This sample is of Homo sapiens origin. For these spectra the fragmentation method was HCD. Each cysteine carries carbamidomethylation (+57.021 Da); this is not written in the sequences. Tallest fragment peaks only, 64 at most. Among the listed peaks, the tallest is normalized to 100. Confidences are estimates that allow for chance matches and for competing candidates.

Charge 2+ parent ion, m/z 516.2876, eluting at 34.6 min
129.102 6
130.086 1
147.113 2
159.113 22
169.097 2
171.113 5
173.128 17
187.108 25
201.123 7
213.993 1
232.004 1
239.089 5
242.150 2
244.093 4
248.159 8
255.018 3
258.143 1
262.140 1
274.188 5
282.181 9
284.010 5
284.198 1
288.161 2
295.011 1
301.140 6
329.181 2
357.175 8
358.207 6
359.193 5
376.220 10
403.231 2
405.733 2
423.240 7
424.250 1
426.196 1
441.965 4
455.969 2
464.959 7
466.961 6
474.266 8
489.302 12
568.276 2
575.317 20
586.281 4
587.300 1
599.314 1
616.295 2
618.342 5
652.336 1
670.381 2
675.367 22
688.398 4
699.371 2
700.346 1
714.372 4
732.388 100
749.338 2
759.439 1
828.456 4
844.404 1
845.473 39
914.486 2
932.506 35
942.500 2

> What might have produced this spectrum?
VSLGGEIQTK
Probability: 0.99
Alternatives: none close

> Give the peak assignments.
y1 147.113
y2 248.159
y3 376.220
y4 489.302
y5 618.342
y6 675.367
y7 732.388
y8 845.473
y8²⁺ 423.240
y9 932.506
b2 187.108
y1-H2O 129.102
y1-NH3 130.086
y3-H2O 358.207
y3-NH3 359.193
y6-H2O²⁺ 329.181
y7-H2O 714.372
y9-H2O 914.486
b2-H2O 169.097
b3-H2O 282.181
a2 159.113
int(LG) 171.113
int(SL-CO) 173.128
int(SL) 201.123
int(IQ) 242.150
int(GGE) 244.093
int(SLG) 258.143
int(LGGE) 357.175

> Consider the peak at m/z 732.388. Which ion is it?
The peak at m/z 732.388 is assigned to y7, which represents the last 7 residues (GGEIQTK), charge 1+.

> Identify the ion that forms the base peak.
The peak at m/z 732.388 is the ion y7, which here means the last 7 residues (GGEIQTK), charge 1+.

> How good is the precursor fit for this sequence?
Theory gives m/z 516.2902; the error is then -5.1 ppm.

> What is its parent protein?
Zinc finger protein with KRAB and SCAN domains 4 (ZKSCAN4, Q969J2), residues 257 to 266.